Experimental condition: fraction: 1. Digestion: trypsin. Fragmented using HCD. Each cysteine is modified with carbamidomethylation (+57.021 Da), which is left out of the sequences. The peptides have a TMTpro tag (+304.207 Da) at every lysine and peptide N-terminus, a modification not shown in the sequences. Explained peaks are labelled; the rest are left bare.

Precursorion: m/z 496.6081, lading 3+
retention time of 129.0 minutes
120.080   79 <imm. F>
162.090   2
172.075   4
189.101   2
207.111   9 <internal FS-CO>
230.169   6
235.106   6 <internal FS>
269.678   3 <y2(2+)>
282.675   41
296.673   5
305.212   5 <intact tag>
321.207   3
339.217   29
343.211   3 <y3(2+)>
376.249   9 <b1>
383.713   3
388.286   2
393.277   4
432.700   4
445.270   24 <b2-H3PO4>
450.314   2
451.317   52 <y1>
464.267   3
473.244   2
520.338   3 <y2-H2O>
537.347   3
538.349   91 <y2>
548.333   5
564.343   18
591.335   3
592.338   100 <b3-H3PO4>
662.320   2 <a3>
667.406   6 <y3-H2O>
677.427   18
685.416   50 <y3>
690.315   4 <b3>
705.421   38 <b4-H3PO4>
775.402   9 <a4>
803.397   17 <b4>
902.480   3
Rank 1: AS(ph)FIFSK 0.99
PTMs: phosphorylation on S2
Formula: C55[13C]14H109N10[15N]4O19P
Precursor error: -3.9 ppm
Explained intensity: 76%
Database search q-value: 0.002
Measured neutral mass: 1486.802 Da
Residues whose order the peaks leave open: S2-F3